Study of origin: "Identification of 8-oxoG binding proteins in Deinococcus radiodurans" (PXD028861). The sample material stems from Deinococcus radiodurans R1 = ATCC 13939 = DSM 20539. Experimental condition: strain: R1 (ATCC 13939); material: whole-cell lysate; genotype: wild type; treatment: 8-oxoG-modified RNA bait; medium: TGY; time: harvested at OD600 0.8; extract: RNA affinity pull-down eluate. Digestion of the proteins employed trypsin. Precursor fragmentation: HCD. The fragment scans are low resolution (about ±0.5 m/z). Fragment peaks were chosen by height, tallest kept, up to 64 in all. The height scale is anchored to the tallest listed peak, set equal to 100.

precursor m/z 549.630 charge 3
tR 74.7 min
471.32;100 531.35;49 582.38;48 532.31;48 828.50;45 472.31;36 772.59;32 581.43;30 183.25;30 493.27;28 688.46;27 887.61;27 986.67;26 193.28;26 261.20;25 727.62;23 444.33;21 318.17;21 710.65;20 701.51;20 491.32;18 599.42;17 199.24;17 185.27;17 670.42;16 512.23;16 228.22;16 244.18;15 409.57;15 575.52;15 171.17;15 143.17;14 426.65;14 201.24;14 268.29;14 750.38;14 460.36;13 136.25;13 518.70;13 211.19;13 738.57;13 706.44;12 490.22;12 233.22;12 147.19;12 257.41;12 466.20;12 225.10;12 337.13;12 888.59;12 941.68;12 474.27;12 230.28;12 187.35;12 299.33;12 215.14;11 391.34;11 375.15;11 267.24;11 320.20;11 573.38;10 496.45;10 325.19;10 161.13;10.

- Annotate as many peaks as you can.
  471.32	y5
582.38	y6-NH3
828.50	y8
472.31	y5 13C
581.43	y6-H2O
261.20	y3
701.51	y13^2
599.42	y6
244.18	y3-NH3
136.25	Y immonium
706.44	b7
147.19	y1
941.68	y9
325.19	b4-H2O
161.13	a2

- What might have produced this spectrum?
  STGPYSLITQQPLGGK (prob. 99%)

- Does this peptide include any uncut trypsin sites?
  None were missed.

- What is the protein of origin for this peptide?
  DNA-directed RNA polymerase subunit beta (rpoB, Q9RVV9), residues 1049 to 1064.

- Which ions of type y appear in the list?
  y1, y3, y5, y6, y8, y9 and y13.

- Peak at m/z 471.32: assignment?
  m/z 471.32 is assigned as y5, that is, the last 5 residues (PLGGK), charge 1+.